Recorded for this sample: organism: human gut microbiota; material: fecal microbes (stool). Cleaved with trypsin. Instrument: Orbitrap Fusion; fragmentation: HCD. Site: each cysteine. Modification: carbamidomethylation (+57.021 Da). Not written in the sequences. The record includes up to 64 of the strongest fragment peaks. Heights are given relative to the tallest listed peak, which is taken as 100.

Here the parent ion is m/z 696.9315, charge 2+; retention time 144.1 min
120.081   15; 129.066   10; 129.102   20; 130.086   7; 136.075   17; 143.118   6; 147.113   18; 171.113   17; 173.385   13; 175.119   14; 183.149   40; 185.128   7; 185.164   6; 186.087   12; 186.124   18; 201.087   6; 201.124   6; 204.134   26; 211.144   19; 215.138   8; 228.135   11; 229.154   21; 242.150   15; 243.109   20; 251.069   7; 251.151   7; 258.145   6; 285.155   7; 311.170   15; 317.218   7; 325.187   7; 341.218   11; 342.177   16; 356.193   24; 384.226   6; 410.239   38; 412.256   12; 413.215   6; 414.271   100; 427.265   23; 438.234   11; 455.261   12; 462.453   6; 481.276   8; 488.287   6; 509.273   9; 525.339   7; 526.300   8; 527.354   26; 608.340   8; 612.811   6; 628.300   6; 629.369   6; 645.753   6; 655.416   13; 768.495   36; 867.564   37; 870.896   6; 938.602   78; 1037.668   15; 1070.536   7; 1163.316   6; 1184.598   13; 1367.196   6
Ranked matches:
1) LGANVAVLQLPIGK: 0.99
Formula: C64H113N17O17
Mass error: -1.1 ppm
Share of listed intensity explained: 69%
Backbone bonds with an ion: 12 of 13
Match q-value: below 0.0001
Stretches of unproven order: L1-G2
Matched peaks: 147.113 -> y1, 204.134 -> y2, 317.218 -> y3, 414.271 -> y4, 527.354 -> y5, 655.416 -> y6, 768.495 -> y7, 867.564 -> y8, 938.602 -> y9, 1037.668 -> y10, 171.113 -> b2, 242.150 -> b3, 356.193 -> b4, 455.261 -> b5, 526.300 -> b6, 129.102 -> y1-H2O, 130.086 -> y1-NH3, 186.124 -> y2-H2O, 438.234 -> b5-NH3, 509.273 -> b6-NH3, 608.340 -> b7-NH3, 143.118 -> a2, 427.265 -> a5, 129.066 -> int GA, 183.149 -> int LP-CO, 186.087 -> int AN, 211.144 -> int LP, 243.109 -> int GAN, 285.155 -> int ANV, 341.218 -> int VLQ, 342.177 -> int GANV, 384.226 -> int NVAV, 412.256 -> int AVLQ